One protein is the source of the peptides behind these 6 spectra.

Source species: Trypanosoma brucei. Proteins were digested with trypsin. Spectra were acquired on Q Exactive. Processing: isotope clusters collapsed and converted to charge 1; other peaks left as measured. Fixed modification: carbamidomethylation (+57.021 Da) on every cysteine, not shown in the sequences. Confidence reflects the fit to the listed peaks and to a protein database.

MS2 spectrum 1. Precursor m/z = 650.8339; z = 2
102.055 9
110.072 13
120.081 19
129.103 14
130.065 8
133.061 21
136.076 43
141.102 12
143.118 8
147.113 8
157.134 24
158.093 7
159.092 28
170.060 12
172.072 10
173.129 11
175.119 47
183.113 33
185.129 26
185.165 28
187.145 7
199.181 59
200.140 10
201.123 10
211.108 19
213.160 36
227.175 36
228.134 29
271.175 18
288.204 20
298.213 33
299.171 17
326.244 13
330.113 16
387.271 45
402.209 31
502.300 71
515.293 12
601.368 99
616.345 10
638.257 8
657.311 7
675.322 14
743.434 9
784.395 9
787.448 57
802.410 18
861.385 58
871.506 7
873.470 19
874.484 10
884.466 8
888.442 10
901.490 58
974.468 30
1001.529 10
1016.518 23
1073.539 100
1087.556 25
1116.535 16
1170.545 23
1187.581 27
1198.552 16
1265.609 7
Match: LNGDNWVDVLR
Confidence in the match: near certain
Assignments:
y_1: 175.119
y_2: 288.204
y_3: 387.271
y_4: 502.300
y_5: 601.368
y_6: 787.448
y_7: 901.490
y_8: 1016.518
y_9: 1073.539
y_10: 1187.581
b_2: 228.134
y_1-NH3: 158.093
y_2-NH3: 271.175
y_7-NH3: 884.466
b_2-NH3: 211.108
a_2: 200.140
NG internal: 172.072
VL-CO internal: 185.165
VL internal: 213.160
imm. W: 159.092

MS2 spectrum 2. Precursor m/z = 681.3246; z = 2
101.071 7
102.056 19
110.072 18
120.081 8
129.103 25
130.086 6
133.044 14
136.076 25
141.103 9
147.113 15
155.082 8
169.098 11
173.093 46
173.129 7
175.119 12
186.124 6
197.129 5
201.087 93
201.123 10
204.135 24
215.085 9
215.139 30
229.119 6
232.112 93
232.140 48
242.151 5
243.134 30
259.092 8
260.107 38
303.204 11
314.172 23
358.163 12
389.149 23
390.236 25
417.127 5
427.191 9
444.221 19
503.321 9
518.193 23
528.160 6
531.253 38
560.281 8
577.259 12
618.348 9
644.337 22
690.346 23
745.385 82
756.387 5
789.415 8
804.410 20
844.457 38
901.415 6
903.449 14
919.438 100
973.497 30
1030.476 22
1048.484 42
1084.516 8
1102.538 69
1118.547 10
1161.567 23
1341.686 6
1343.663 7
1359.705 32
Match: CVEEVTLSPDGR
Confidence in the match: near certain
Assignments:
y_1: 175.119
y_2: 232.140
y_4: 444.221
y_5: 531.253
y_6: 644.337
y_7: 745.385
y_8: 844.457
y_9: 973.497
y_10: 1102.538
b_2: 260.107
b_3: 389.149
b_4: 518.193
y_4-NH3: 427.191
a_1: 133.044
a_2: 232.112
VEE internal: 358.163
imm. E: 102.056

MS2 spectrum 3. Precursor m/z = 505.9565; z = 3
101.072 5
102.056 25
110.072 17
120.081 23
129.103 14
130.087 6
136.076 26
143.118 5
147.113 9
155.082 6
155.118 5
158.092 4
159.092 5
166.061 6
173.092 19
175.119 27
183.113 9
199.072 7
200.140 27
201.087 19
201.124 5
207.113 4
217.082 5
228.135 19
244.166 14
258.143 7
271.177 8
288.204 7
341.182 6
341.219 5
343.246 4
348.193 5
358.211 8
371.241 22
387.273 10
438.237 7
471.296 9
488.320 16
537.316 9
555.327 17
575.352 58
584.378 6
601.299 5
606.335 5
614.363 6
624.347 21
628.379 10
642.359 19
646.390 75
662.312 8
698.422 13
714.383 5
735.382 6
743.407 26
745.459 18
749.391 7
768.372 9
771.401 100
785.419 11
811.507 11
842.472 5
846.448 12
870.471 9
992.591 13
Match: RTLPSSEVASTVLR
Confidence in the match: near certain
Assignments:
y_1: 175.119
y_2: 288.204
y_3: 387.273
y_4: 488.320
y_5: 575.352
y_6: 646.390
y_7: 745.459
b_3: 371.241
b_5: 555.327
b_6: 642.359
b_7: 771.401
b_8: 870.471
y_1-NH3: 158.092
y_2-NH3: 271.177
y_4-NH3: 471.296
y_6-H2O: 628.379
b_5-H2O: 537.316
b_6-H2O: 624.347
a_3: 343.246
a_6: 614.363
a_7: 743.407
a_8: 842.472
TV-H2O internal: 183.113
SE-H2O internal: 199.072
TV internal: 201.124
SE internal: 217.082
VAS internal: 258.143
imm. E: 102.056

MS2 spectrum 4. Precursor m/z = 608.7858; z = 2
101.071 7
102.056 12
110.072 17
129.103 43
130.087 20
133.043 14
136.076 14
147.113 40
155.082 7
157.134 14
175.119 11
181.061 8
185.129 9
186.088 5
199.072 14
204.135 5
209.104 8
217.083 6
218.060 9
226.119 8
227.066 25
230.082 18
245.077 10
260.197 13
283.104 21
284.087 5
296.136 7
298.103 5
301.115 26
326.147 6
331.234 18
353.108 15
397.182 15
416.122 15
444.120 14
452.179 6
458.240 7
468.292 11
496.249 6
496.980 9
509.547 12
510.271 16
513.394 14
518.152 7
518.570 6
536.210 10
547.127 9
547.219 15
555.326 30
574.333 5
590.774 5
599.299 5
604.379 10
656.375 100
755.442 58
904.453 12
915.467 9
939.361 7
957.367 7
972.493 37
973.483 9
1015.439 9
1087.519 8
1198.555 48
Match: EDGCVTSHALK
Confidence in the match: near certain
Assignments:
y_1: 147.113
y_2: 260.197
y_3: 331.234
y_4: 468.292
y_5: 555.326
y_6: 656.375
y_7: 755.442
y_8: 915.467
y_8^2: 458.240
y_9: 972.493
y_10: 1087.519
b_2: 245.077
b_9: 957.367
y_1-H2O: 129.103
y_1-NH3: 130.087
b_2-H2O: 227.066
b_3-H2O: 284.087
b_4-H2O: 444.120
b_9-H2O: 939.361
a_1: 102.056
a_2: 217.083
AL-CO internal: 157.134
AL internal: 185.129
HA internal: 209.104
GC internal: 218.060
SHA internal: 296.136
TSH internal: 326.147
TSHA internal: 397.182
imm. H: 110.072
imm. C(cam): 133.043

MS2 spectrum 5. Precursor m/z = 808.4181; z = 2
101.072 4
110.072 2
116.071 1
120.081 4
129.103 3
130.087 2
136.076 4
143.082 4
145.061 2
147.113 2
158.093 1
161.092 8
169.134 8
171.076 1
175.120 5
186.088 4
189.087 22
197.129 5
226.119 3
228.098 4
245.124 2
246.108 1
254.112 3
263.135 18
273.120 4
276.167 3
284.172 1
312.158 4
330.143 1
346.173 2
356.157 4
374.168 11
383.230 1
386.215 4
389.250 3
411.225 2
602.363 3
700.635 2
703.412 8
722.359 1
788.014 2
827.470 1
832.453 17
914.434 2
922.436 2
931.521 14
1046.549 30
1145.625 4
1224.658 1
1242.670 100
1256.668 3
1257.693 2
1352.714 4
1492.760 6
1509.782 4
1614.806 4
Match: TSGQPVDVETNVLTR
Confidence in the match: near certain
Assignments:
y_1: 175.120
y_2: 276.167
y_3: 389.250
y_5: 602.363
y_6: 703.412
y_7: 832.453
y_8: 931.521
y_9: 1046.549
y_10: 1145.625
y_11: 1242.670
b_2: 189.087
b_3: 246.108
b_4: 374.168
y_1-NH3: 158.093
y_11-H2O: 1224.658
y_12-H2O: 1352.714
b_2-H2O: 171.076
b_3-H2O: 228.098
b_4-H2O: 356.157
a_2: 161.092
a_4: 346.173
SG internal: 145.061
PV-CO internal: 169.134
GQ internal: 186.088
PV internal: 197.129
QP internal: 226.119
SGQ internal: 273.120
PVD internal: 312.158
PVDV internal: 411.225
imm. Q: 101.072

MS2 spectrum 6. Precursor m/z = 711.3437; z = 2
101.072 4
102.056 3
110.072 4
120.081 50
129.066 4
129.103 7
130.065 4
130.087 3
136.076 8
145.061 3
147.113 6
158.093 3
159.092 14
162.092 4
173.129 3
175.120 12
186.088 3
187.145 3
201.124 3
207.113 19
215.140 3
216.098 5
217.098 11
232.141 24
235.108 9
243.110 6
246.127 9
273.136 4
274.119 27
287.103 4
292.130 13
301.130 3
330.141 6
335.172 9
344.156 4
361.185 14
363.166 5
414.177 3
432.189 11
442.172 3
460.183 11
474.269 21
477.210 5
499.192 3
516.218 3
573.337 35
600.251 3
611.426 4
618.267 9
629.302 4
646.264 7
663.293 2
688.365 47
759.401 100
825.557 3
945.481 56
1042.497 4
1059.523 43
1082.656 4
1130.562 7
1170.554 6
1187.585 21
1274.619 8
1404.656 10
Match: FSGANWADVIEGR
Confidence in the match: near certain
Assignments:
y_1: 175.120
y_2: 232.141
y_3: 361.185
y_4: 474.269
y_5: 573.337
y_6: 688.365
y_7: 759.401
y_8: 945.481
y_9: 1059.523
y_10: 1130.562
y_11: 1187.585
y_12: 1274.619
b_2: 235.108
b_3: 292.130
b_4: 363.166
b_5: 477.210
b_6: 663.293
y_1-NH3: 158.093
y_3-NH3: 344.156
y_9-NH3: 1042.497
y_11-NH3: 1170.554
y_12-NH3^2: 629.302
b_2-H2O: 217.098
b_3-H2O: 274.119
b_5-NH3: 460.183
b_6-NH3: 646.264
a_2: 207.113
a_4: 335.172
GA-CO internal: 101.072
GA internal: 129.066
SG internal: 145.061
AN internal: 186.088
SGA internal: 216.098
GAN internal: 243.110
NW-CO internal: 273.136
NW internal: 301.130
SGAN internal: 330.141
imm. E: 102.056
imm. F: 120.081
imm. W: 159.092

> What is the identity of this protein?
Flagellar attachment zone protein 1 conserved domain-containing protein (1F7.250, Q586D0).